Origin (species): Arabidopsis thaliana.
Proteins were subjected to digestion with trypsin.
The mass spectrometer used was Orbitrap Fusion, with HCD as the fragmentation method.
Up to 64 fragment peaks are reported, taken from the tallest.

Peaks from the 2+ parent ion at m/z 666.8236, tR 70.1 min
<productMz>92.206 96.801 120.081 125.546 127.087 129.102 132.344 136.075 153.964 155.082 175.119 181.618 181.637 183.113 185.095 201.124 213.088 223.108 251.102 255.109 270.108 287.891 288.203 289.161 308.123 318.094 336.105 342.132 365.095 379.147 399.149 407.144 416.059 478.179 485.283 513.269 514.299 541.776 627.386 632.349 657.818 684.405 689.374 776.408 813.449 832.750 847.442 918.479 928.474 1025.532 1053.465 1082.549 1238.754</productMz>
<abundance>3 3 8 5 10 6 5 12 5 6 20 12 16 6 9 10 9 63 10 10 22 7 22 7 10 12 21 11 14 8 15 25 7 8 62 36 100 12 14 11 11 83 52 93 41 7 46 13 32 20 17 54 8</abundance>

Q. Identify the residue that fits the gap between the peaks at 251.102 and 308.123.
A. The match is glycine (G): gap 57.021, residue mass 57.021.

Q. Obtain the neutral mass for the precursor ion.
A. Taking the proton mass 1.00728 off the m/z and then multiplying by 2 gives 1331.633 Da.

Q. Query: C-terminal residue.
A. Arginine, symbol R.

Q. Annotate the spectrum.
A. y1 +R (175.119), y2 +L (288.203), y4 +PE (514.299), y5 +L (627.386), y6 +G (684.405), y7 +E (813.449), y8 +D (928.474), y9 +P (1025.532), y9++ (513.269), y10 +G (1082.549), y10++ (541.776), b2 +SY (251.102), b3 +G (308.123), a2 (223.108), precursor-H2O++ (657.818), int GP-CO (127.087), int GP (155.082), int PD (213.088), int GPD (270.108), int PDE (342.132), int GPDE (399.149), imm Y (136.075)

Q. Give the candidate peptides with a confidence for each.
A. SYGPDEGLPELR
How sure: very strong

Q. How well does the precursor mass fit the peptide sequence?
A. Calculated m/z 666.8251 implies an error of -2.3 ppm.

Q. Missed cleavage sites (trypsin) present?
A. No.

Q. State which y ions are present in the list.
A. y1, y2, y4, y5, y6, y7, y8, y9 and y10.